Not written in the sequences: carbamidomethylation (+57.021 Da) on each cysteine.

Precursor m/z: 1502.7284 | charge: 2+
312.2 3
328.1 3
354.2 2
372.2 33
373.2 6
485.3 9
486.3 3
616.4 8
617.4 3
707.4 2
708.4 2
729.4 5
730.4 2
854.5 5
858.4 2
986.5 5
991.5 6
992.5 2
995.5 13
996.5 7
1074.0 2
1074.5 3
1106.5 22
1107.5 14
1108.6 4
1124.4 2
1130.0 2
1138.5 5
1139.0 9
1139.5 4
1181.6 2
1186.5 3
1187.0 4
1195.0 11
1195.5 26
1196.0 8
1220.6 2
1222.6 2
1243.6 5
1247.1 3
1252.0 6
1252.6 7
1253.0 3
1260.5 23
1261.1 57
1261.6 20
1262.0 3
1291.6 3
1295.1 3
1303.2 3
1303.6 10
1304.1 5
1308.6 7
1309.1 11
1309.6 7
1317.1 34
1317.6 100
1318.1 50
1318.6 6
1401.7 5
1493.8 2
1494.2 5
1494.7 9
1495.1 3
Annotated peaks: [(328.1, "b4"), (354.2, "y4-H2O"), (372.2, "y4"), (373.2, "y4 M+1"), (485.3, "y5"), (486.3, "y5 M+1"), (616.4, "y6"), (617.4, "y6 M+1"), (707.4, "b8"), (729.4, "y7"), (730.4, "y7 M+1"), (854.5, "b9"), (858.4, "y8"), (986.5, "y9"), (991.5, "b10"), (992.5, "b10 M+1"), (1106.5, "b11"), (1107.5, "b11 M+1"), (1139.0, "b23++"), (1195.0, "b24++"), (1220.6, "b12"), (1243.6, "y12"), (1260.5, "b25++"), (1291.6, "b13"), (1317.6, "b26++"), (1493.8, "p-H2O++"), (1494.7, "p-NH3++")]
Best candidate: GRGGPPGQFHDNANGGQNGTVQEIMIPAGK (prob. 99%)
Molecular formula: C126H198N42O42S
Calculated monoisotopic mass: 3003.4369 Da
Precursor error: +1.8 ppm
Explained intensity: 47%
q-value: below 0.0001
Protein: Far upstream element-binding protein 2 (KHSRP, Q92945)
Position in protein: 215-244
Measured neutral mass: 3003.442 Da

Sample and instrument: Organism(s): Homo sapiens. Protease used: trypsin. Note that the data were acquired on Orbitrap Fusion Lumos with HCD fragmentation. Fragments were measured at unit resolution, so match them within 0.5 m/z.